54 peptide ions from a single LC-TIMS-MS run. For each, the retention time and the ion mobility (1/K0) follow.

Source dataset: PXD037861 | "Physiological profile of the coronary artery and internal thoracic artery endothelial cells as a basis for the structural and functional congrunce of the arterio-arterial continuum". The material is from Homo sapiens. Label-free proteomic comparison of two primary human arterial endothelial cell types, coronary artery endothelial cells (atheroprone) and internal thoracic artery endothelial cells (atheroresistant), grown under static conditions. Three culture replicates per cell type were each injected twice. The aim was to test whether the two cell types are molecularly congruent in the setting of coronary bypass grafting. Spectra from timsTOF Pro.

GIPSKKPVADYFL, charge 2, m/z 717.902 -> 1/K0 1.049, RT 25.5 min
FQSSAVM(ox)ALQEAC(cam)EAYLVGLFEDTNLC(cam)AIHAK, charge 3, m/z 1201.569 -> 1/K0 1.271, RT 46.9 min
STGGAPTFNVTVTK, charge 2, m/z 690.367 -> 1/K0 0.968, RT 19.7 min
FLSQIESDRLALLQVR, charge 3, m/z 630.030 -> 1/K0 0.931, RT 32.6 min
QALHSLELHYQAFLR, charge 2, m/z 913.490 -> 1/K0 1.193, RT 28.1 min
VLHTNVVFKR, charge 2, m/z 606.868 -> 1/K0 0.964, RT 12.7 min
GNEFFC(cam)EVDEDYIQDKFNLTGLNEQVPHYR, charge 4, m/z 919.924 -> 1/K0 1.071, RT 38.0 min
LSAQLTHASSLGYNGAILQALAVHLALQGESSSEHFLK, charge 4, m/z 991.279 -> 1/K0 1.224, RT 43.9 min
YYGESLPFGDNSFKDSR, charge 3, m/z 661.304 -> 1/K0 0.876, RT 25.5 min
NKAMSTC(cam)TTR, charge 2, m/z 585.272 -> 1/K0 0.888, RT 22.2 min
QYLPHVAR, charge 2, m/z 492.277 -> 1/K0 0.859, RT 12.1 min
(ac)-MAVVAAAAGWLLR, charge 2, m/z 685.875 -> 1/K0 1.064, RT 25.8 min
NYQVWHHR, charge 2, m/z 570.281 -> 1/K0 0.905, RT 9.5 min
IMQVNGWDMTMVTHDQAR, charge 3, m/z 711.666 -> 1/K0 0.996, RT 28.8 min
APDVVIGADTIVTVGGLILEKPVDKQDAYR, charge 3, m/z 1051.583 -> 1/K0 1.235, RT 42.2 min
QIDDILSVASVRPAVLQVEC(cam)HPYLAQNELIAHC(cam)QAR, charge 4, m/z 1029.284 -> 1/K0 1.135, RT 36.7 min
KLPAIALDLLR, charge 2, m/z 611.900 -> 1/K0 0.966, RT 34.2 min
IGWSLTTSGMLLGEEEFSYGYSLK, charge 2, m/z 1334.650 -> 1/K0 1.273, RT 44.4 min
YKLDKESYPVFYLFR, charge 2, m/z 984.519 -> 1/K0 1.200, RT 34.5 min
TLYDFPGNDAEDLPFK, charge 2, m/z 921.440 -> 1/K0 1.145, RT 33.8 min
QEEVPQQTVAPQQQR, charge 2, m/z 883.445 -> 1/K0 1.080, RT 12.0 min
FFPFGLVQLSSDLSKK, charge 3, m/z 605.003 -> 1/K0 0.920, RT 41.3 min
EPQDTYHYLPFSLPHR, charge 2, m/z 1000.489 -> 1/K0 1.207, RT 28.5 min
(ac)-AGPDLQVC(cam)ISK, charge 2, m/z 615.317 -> 1/K0 0.998, RT 16.2 min
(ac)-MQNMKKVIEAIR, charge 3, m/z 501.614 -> 1/K0 0.864, RT 30.0 min
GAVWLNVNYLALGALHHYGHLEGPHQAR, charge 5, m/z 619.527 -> 1/K0 0.930, RT 36.0 min
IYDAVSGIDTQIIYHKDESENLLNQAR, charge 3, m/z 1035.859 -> 1/K0 1.198, RT 31.2 min
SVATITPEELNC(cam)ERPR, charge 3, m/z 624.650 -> 1/K0 0.925, RT 19.9 min
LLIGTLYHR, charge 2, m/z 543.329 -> 1/K0 0.935, RT 22.4 min
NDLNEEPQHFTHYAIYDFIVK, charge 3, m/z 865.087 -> 1/K0 1.001, RT 33.4 min
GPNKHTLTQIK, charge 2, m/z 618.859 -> 1/K0 0.954, RT 7.9 min
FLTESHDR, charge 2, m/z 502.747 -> 1/K0 0.876, RT 8.5 min
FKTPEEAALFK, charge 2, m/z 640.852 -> 1/K0 0.959, RT 22.0 min
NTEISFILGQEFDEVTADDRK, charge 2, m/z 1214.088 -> 1/K0 1.273, RT 38.8 min
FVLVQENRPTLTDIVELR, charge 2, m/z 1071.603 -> 1/K0 1.275, RT 34.6 min
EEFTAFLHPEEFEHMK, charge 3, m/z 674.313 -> 1/K0 0.917, RT 31.6 min
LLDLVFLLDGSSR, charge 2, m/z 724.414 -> 1/K0 1.018, RT 44.7 min
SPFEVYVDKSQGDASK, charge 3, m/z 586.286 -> 1/K0 0.883, RT 19.2 min
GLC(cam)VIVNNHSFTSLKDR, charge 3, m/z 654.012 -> 1/K0 0.924, RT 23.1 min
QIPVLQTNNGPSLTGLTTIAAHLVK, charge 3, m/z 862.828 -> 1/K0 1.155, RT 42.6 min
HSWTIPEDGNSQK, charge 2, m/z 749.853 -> 1/K0 1.012, RT 14.3 min
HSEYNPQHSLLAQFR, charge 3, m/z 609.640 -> 1/K0 0.891, RT 21.2 min
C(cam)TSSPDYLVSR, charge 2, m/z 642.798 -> 1/K0 0.953, RT 15.6 min
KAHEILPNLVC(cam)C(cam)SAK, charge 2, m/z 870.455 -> 1/K0 1.122, RT 18.7 min
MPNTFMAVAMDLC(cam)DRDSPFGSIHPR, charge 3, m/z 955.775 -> 1/K0 1.111, RT 39.5 min
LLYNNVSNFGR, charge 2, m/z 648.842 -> 1/K0 0.960, RT 22.7 min
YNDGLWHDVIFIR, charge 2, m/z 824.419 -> 1/K0 1.096, RT 35.1 min
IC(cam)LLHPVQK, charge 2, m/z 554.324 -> 1/K0 0.941, RT 16.8 min
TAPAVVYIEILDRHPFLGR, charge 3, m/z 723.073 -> 1/K0 0.959, RT 38.7 min
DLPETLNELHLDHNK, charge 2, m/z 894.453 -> 1/K0 1.161, RT 25.7 min
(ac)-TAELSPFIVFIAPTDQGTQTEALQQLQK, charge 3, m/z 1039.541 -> 1/K0 1.174, RT 47.5 min
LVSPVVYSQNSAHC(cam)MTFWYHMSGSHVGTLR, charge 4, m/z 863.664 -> 1/K0 1.074, RT 31.5 min
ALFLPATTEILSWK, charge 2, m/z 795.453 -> 1/K0 1.120, RT 42.1 min
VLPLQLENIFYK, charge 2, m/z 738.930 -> 1/K0 1.058, RT 40.0 min